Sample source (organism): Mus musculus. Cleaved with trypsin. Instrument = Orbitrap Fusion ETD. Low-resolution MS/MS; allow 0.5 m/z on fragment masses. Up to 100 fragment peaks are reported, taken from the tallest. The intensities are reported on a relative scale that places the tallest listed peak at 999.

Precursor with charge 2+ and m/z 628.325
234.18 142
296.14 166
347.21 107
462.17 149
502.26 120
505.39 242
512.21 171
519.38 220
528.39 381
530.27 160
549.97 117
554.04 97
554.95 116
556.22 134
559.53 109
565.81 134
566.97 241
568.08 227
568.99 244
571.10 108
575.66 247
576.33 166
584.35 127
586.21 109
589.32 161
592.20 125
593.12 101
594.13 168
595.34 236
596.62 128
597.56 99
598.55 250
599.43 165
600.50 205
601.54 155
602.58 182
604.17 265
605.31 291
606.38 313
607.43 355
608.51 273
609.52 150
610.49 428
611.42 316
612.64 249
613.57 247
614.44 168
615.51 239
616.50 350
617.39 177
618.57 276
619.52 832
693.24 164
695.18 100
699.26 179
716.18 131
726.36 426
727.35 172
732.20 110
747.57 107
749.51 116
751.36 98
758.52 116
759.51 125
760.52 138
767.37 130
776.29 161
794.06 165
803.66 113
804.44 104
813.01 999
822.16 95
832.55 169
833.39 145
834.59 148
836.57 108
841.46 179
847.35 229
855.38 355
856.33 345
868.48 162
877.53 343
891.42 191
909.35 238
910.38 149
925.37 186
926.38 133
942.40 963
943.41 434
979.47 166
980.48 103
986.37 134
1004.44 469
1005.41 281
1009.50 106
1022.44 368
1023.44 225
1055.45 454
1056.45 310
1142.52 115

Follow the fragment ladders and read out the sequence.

The precursor ion (m/z 628.325, charge 2+) has a neutral mass of 1254.635 Da.

y-ion series, C-terminus onward, starting at 19.018 (water plus a proton):
y2 234.18: +215.16 = a gap (could be K/Q + S, or N + T, in either order)
y3 347.21: +113.03 = L/I
y4 462.17: +114.96 = D
y6 726.36: +264.19 = a gap (could be T + Y, in either order)
y7 855.38: +129.02 = E
y8 942.40: +87.02 = S
y9 1055.45: +113.05 = L/I
y10 1142.52: +87.07 = S
From the end of the y ladder to the whole peptide (MH+): 113.12 = L/I

From the N-terminus, the b series, with one proton (1.007) as its origin:
b? 530.27: +529.26 = a gap of unknown composition
b? 909.35: +379.08 = a gap of unknown composition
b? 1022.44: +113.09 = L/I
Mass difference, last b ion to MH+ minus H2O: 215.19 = a gap (could be K/Q + S, or N + T, in either order)

That gives LSLSE<gap 264.19>DL<gap 215.16>; these steps do not settle the rest. L = Leu or Ile.

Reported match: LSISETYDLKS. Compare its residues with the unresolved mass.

- TY: calculated 264.111, observed 264.19
- KS: calculated 215.127, observed 215.16
Peptide mass: 1254.634 Da (calculated).

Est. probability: 0.99
Fragment assignments:
ion	m/z
y2	234.18
b3-H2O	296.14
y3	347.21
y4	462.17
b5-H2O	512.21
y9(2+)	528.39
b5	530.27
parent-H2O(2+)	619.52
y6	726.36
y6 iso1	727.35
y7	855.38
b8-H2O	891.42
b8	909.35
b8 iso1	910.38
y8-NH3	925.37
y8-NH3 iso1	926.38
y8	942.40
y8 iso1	943.41
b9-H2O	1004.44
b9-H2O iso1	1005.41
b9	1022.44
b9 iso1	1023.44
y9	1055.45
y9 iso1	1056.45
y10	1142.52